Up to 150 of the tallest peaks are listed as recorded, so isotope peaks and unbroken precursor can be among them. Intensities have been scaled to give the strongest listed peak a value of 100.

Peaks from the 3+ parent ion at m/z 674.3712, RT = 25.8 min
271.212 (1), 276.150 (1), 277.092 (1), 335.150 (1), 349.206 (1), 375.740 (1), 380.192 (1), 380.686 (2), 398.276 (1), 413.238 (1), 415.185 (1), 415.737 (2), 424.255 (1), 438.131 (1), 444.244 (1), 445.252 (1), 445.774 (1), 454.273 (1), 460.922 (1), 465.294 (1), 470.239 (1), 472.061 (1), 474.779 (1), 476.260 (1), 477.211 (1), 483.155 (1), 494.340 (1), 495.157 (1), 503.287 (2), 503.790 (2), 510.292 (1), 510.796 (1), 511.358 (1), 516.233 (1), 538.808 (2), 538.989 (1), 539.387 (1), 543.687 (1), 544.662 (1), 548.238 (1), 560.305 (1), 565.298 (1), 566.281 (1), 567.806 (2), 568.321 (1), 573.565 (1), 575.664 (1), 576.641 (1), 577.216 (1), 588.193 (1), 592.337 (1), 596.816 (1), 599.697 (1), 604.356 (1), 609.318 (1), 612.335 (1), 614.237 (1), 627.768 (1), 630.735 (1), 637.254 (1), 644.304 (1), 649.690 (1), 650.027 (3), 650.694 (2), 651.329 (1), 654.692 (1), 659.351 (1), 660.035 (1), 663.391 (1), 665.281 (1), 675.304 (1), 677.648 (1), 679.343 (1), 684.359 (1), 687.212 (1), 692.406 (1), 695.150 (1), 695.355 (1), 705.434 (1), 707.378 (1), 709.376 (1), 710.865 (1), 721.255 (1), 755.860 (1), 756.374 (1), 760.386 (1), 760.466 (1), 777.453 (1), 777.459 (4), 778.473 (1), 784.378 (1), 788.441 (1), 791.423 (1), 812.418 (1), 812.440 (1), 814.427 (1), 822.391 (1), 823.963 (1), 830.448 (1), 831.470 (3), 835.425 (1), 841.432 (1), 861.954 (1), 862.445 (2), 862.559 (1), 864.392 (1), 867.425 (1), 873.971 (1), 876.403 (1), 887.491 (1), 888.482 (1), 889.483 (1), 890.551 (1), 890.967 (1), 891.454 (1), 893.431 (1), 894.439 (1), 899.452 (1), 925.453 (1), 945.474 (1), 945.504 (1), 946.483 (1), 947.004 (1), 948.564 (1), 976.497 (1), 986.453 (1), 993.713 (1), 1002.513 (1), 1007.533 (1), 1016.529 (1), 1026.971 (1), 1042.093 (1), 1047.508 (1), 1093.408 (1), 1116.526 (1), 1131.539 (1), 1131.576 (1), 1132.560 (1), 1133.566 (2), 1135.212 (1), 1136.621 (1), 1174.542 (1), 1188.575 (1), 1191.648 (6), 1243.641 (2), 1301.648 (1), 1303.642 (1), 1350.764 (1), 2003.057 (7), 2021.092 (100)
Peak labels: 271.212 -> a2; 276.150 -> y2; 398.276 -> b3; 415.737 -> y7++; 445.774 -> b7++; 494.340 -> b4-NH3; 503.287 -> b8++; 503.790 -> b8++ 13C; 511.358 -> b4; 538.808 -> b9++; 566.281 -> y10++; 604.356 -> y5; 709.376 -> b12++; 755.860 -> y13++; 777.459 -> b6; 812.418 -> y14++; 812.440 -> y7-H2O; 814.427 -> b14-NH3++; 830.448 -> y7; 861.954 -> y15++; 890.551 -> b7; 945.474 -> y8; 946.483 -> y8 13C; 1016.529 -> y9; 1131.539 -> y10; 1191.648 -> b10; 2021.092 -> precursor
Candidate: K(cam)IVIEHLDADPEKVTEK (outside chance, 35%)
Measured neutral mass: 2020.092 Da

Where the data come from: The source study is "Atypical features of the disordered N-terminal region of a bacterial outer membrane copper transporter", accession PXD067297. The sample originates from Caulobacter vibrioides NA1000. Conditions of this sample: strain: NA1000; medium: PYE. The peptides come from proteins digested with trypsin. Recorded on timsTOF Pro.